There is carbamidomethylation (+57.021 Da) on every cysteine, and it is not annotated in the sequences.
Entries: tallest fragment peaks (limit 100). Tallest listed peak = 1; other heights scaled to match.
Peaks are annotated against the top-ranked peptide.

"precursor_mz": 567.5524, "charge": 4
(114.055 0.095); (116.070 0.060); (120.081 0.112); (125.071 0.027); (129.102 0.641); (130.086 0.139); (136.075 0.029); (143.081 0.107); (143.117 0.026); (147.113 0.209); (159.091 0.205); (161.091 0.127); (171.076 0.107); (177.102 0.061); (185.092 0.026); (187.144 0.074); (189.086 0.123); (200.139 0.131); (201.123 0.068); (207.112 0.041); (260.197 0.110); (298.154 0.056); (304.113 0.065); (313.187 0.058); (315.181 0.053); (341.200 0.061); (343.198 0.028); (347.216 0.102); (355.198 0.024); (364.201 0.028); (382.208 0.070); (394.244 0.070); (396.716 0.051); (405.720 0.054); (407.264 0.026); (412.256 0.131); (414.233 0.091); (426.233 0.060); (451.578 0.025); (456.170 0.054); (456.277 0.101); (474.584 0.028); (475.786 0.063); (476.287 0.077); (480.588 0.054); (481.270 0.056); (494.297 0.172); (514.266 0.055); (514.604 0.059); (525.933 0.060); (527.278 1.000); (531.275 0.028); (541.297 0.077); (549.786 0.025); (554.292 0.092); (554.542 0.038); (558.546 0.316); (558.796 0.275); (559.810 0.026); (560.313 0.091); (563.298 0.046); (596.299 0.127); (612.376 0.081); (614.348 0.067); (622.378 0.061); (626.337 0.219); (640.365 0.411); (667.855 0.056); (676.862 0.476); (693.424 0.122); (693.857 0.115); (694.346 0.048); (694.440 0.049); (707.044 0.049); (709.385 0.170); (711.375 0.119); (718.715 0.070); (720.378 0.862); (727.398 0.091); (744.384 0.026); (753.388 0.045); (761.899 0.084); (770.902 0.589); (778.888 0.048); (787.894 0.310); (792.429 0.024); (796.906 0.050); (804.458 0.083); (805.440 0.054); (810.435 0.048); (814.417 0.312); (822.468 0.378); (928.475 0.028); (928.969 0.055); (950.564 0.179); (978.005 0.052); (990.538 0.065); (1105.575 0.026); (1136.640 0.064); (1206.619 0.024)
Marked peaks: {"147.11": "y1 +K", "260.20": "y2 +L", "407.26": "y3 +F", "494.30": "y4 +S", "693.42": "y6 +AK", "347.22": "y6++", "822.47": "y7 +E", "950.56": "y8 +K", "475.79": "y8++", "1136.64": "y9 +W", "626.34": "y10++ +D", "676.86": "y11++ +T", "451.58": "y11+++", "720.38": "y12++ +S", "480.59": "y12+++", "770.90": "y13++ +T", "514.27": "y13+++", "814.42": "y14++ +S", "928.48": "y16++ +DL", "978.01": "y17++ +V", "718.72": "y19+++ +AK", "114.06": "b1 +[+42.0106]-A", "185.09": "b2 +A", "313.19": "b3 +K", "412.26": "b4 +V", "527.28": "b5 +D", "640.37": "b6 +L", "727.40": "b7 +S", "364.20": "b7++", "787.89": "b14++", "129.10": "y1-H2O", "130.09": "y1-NH3", "476.29": "y4-H2O", "804.46": "y7-H2O", "805.44": "y7-NH3", "560.31": "y9-NH3++", "667.86": "y11-H2O++", "711.38": "y12-H2O++", "761.90": "y13-H2O++", "394.24": "b4-H2O", "709.39": "b7-H2O", "355.20": "b7-H2O++", "810.44": "b8-H2O", "405.72": "b8-H2O++", "778.89": "b14-H2O++", "563.30": "p-NH3++++", "161.09": "int(ST-CO)", "171.08": "int(ST-H2O)", "189.09": "int(ST)", "200.14": "int(AK)", "201.12": "int(LS)", "304.11": "int(STD)", "315.18": "int(WK)", "343.20": "int(KVD)", "414.23": "int(AKVD)", "456.28": "int(KVDL)", "120.08": "immonium F", "159.09": "immonium W", "514.60": "y13+++ isotope", "928.97": "y16++ isotope"}
Top candidate: [+42.0106]-AAKVDLSTSTDWKEAKSFLK
Conf.: 99%
Other possibilities: none
Chemical formula: C102H163N25O33; Monoisotopic mass: 2266.1845 Da; Precursor error: -1.8 ppm; Intensity explained: 78%; Cleavages seen: 18 of 19; Observed mass: 2266.180 Da; Order not shown by the fragments: A15-K16

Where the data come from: Species: Homo sapiens. Note that fragmentation was by HCD.